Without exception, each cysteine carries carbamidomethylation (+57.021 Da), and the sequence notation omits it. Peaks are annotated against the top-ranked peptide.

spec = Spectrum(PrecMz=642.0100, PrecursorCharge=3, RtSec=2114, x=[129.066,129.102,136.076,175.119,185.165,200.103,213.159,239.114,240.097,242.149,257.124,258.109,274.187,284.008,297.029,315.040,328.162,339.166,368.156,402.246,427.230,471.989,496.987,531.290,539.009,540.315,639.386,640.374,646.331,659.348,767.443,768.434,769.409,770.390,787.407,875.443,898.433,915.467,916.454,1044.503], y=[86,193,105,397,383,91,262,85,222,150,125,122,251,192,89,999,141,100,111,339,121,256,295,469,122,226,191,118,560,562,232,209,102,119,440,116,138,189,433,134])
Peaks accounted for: 175.119 is y1; 274.187 is y2; 402.246 is y3; 531.290 is y4; 659.348 is y5; 787.407 is y6; 915.467 is y7; 1044.503 is y8; 213.159 is b2; 540.315 is b5; 639.386 is b6; 767.443 is b7; 898.433 is y7-NH3; 185.165 is a2; 200.103 is int. AQ; 242.149 is int. QL; 257.124 is int. QQ; 258.109 is int. Q[+0.9840]Q; 328.162 is int. AQQ; 427.230 is int. AQQV
Assignment: VIAQQVQLQ[+0.9840]QQQEQVR (55%); alternatively VIAQQVQLQQ[+0.9840]QQEQVR (35%)
The site of the modification is ambiguous.
Taxon: Homo sapiens

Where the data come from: Species sampled: Homo sapiens. The protease used was trypsin. Fragmented using HCD.